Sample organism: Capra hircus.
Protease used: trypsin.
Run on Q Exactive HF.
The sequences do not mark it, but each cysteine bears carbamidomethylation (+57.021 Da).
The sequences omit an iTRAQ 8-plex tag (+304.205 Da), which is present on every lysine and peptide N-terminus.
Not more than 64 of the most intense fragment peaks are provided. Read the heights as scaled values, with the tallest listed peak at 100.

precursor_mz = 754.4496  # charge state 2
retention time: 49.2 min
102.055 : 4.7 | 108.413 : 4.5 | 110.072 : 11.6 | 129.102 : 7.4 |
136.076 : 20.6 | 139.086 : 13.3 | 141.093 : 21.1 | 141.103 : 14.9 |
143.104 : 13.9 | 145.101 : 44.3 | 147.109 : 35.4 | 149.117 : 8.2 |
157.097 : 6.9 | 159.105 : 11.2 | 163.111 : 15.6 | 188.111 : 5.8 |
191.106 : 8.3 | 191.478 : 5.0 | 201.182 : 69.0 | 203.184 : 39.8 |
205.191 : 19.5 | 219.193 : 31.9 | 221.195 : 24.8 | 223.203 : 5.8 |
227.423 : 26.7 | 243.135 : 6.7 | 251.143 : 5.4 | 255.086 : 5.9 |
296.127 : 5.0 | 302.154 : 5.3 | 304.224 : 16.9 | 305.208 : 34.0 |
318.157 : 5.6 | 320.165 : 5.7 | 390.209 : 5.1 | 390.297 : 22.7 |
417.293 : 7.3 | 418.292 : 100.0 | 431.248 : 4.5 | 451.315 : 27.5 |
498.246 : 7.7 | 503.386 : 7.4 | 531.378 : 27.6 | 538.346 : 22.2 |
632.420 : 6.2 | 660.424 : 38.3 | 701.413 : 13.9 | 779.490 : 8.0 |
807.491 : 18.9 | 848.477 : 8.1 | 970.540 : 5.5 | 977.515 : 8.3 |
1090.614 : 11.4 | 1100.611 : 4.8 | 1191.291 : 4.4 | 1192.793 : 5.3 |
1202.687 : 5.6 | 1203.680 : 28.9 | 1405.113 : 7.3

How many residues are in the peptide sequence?
Number of residues: 7.

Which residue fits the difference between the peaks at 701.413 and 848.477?
The gap comes to 147.064. The residue that fits is phenylalanine (F), residue mass 147.068.

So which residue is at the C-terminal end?
K, lysine.

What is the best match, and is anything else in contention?
ILEFYSK
Reliability: confident
Not ruled out: none found

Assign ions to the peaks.
102.055 -> immonium E; 136.076 -> immonium Y; 390.297 -> a(1); 418.292 -> b(1); 451.315 -> y(1); 503.386 -> a(2); 531.378 -> b(2); 538.346 -> y(2); 632.420 -> a(3); 660.424 -> b(3); 701.413 -> y(3); 779.490 -> a(4); 807.491 -> b(4); 848.477 -> y(4); 970.540 -> b(5); 977.515 -> y(5); 1090.614 -> y(6)

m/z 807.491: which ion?
Peak m/z 807.491 -> b(4): the first 4 residues (ILEF), charge 1+.